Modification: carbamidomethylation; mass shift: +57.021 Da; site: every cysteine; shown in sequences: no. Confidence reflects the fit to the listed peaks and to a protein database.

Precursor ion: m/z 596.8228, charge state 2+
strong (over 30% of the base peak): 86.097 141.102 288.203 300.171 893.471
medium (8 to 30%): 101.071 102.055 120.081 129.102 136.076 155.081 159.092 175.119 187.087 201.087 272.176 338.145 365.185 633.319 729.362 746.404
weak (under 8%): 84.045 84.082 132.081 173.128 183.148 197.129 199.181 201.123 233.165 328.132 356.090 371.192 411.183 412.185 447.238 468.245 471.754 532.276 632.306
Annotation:
immonium E-H2O: 84.045
immonium L/I: 86.097
immonium E: 102.055
immonium F: 120.081
immonium W: 159.092
y1: 175.119
a2: 272.176
y2: 288.203
b2: 300.171
b3: 447.238
y4: 532.276
y5: 633.319
y6: 746.404
y7: 893.471
Leading candidate: LWFLTEDIR
Estimated confidence: almost certain, 99%
Close rivals: none close
Molecular formula: C57H85N13O15
Precursor error: +1.9 ppm
Intensity explained: 62%
Cleavages seen: 6 of 8
Precursor neutral mass: 1191.631 Da
Cleavage: one end was not made by the enzyme

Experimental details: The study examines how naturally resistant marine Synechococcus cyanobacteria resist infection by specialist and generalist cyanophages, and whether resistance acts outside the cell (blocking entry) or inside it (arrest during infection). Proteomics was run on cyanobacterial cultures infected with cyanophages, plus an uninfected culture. Digestion of the proteins employed trypsin. Instrument = Q Exactive; fragmentation = HCD.